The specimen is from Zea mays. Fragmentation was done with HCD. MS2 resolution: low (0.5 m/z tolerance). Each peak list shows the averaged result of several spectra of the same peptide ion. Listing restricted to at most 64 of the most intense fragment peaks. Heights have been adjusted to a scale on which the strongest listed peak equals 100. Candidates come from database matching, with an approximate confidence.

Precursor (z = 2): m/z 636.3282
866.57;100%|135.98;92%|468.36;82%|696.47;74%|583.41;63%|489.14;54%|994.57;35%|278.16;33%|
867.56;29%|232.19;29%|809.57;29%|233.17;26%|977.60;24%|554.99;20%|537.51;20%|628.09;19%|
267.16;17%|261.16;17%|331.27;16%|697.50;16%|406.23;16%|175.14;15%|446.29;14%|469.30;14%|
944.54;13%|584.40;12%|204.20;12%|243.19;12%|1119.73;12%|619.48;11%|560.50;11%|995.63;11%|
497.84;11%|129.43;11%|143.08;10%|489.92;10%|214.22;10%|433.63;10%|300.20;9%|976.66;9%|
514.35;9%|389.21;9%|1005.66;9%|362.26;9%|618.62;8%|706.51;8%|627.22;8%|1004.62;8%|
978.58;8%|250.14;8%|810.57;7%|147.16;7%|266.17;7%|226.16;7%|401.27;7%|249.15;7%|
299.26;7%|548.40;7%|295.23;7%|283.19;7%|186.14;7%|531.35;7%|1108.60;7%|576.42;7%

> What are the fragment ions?
175.14: y(1), 214.22: y(2)-H2O, 232.19: y(2), 250.14: a(2), 261.16: b(2)-NH3, 278.16: b(2), 283.19: y(5)-H2O++, 331.27: y(3), 389.21: b(3)-NH3, 406.23: b(3), 446.29: b(4)-NH3, 468.36: y(4), 469.30: y(4) 13C, 497.84: y(9)++, 548.40: a(5), 554.99: y(10)++, 576.42: b(5), 583.41: y(5), 584.40: y(5) 13C, 696.47: y(6), 697.50: y(6) 13C, 809.57: y(7), 810.57: y(7) 13C, 866.57: y(8), 867.56: y(8) 13C, 977.60: y(9)-NH3, 978.58: y(9)-NH3 13C, 994.57: y(9), 995.63: y(9) 13C, 1108.60: y(10)

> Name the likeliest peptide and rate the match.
{"YNQGLIDHVGR": "99%"}

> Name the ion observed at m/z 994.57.
The peak at m/z 994.57 is y(9): the last 9 residues (QGLIDHVGR), charge 1+.

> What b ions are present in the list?
b2, b3 and b5.